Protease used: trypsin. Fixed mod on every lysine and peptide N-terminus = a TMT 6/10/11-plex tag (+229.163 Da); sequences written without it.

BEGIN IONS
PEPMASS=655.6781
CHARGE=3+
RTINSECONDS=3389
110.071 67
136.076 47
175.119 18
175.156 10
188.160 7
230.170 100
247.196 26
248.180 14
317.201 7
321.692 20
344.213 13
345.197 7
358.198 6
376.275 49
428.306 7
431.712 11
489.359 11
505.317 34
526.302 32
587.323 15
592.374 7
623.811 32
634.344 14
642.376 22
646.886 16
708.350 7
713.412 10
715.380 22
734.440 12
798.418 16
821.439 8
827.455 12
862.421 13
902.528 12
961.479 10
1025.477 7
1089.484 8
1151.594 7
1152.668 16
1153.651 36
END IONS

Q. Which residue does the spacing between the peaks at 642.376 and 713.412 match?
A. Spacing 71.036 -> alanine (A), residue mass 71.037.

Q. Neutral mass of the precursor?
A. 1964.012 Da [(m/z − 1.00728) × 3].

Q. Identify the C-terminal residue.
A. It is lysine (K).

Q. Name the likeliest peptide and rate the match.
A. DIEQM[Oxidation]YLNAHEK
Est. probability: 99%

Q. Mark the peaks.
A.
| m/z | ion |
|---|---|
| 376.275 | y1 |
| 505.317 | y2 |
| 642.376 | y3 |
| 321.692 | y3^2+ |
| 713.412 | y4 |
| 827.455 | y5 |
| 345.197 | b1 |
| 587.323 | b3 |
| 715.380 | b4 |
| 862.421 | b5 |
| 1025.477 | b6 |
| 798.418 | b5-CH4SO |
| 961.479 | b6-CH4SO |
| 317.201 | a1 |
| 634.344 | precursor-CH4SO^3+ |
| 110.071 | Imm-H |
| 136.076 | Imm-Y |
| 230.170 | tag ion |